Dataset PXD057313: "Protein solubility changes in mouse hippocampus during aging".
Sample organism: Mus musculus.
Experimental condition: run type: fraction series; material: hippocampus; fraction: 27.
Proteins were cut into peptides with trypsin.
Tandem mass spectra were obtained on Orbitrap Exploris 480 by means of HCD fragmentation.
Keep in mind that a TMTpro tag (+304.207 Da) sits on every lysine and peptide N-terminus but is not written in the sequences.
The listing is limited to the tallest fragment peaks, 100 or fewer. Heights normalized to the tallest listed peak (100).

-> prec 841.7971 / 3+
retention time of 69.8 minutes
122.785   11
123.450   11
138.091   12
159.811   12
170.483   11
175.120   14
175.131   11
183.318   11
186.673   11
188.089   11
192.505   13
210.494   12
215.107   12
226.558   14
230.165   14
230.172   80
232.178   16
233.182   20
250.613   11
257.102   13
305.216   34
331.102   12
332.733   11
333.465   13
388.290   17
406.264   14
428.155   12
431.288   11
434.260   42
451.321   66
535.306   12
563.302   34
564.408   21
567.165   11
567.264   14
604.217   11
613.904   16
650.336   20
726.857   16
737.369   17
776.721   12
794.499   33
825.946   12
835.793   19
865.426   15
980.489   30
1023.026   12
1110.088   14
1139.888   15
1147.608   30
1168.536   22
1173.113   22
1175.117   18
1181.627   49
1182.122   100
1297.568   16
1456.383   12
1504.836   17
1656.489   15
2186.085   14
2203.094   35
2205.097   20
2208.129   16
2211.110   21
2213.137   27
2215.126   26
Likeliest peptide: EESSQSSEEKTELK, almost certain
Mods: only the fixed ones; Molecular formula: C88[13C]21H182N20[15N]6O40; Monoisotopic mass: 2522.3533 Da; Precursor error: +6.4 ppm; Explained intensity: 30%; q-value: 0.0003; From protein: Ankyrin-2 (Ank2, Q8C8R3); Location: 1683-1696; Species: Mus musculus; Precursor neutral mass: 2522.369 Da
Matched peaks: intact tag = 305.216 | a1 = 406.264 | b1 = 434.260 | y1 = 451.321 | a2 = 535.306 | b2 = 563.302 | y2 = 564.408 | y5++ = 613.904 | b3 = 650.336 | b4 = 737.369 | y4 = 794.499 | precursor-H2O+++ = 835.793 | b5 = 865.426 | b12++ = 980.489 | b8 = 1168.536 | b9 = 1297.568